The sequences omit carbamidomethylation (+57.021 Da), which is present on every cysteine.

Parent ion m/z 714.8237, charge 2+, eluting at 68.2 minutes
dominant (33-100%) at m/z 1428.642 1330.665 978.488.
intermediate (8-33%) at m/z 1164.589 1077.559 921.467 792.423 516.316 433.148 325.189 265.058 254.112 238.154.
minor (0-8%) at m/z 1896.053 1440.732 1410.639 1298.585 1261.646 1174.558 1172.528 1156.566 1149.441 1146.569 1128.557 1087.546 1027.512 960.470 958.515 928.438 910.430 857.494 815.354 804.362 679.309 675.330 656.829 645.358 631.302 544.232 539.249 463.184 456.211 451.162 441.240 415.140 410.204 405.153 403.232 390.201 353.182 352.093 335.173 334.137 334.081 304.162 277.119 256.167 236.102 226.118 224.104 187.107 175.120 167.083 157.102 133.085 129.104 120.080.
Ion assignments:
120.080	immonium F
167.083	b_2-H3PO4
175.120	y_1
187.107	internal SV
254.112	b_3-H3PO4
265.058	b_2
277.119	internal EF
304.162	y_2
334.081	b_3-H2O
334.137	internal GEF
352.093	b_3
353.182	b_4-H3PO4
390.201	internal FEL
403.232	y_3
410.204	b_5-H3PO4
433.148	b_4-H2O
451.162	b_4
463.184	internal GEFE
516.316	y_4
539.249	b_6-H3PO4
645.358	y_5
792.423	y_6
815.354	b_8-H3PO4
921.467	y_7
928.438	b_9-H3PO4
960.470	y_8-H2O
978.488	y_8
1027.512	b_10-H3PO4
1077.559	y_9
1146.569	y_10-H2O
1156.566	b_11-H3PO4
1164.589	y_10
1261.646	y_11
1428.642	p
Plausible peptides:
1) S(ph)PSVGEFELVER - firm, 99%
Theoretical neutral mass: 1427.6334 Da
Error: -0.4 ppm
Cleavages seen: 11 of 11
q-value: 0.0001
Observed mass: 1427.633 Da

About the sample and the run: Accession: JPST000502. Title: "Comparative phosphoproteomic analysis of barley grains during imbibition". Experimental condition: organism: Hordeum vulgare; strain: Golden Promise; material: embryo; extract: phosphopeptide enrichment (HAMMOC, titania). Enzyme used for proteolysis: trypsin. Instrument of acquisition: TripleTOF 5600.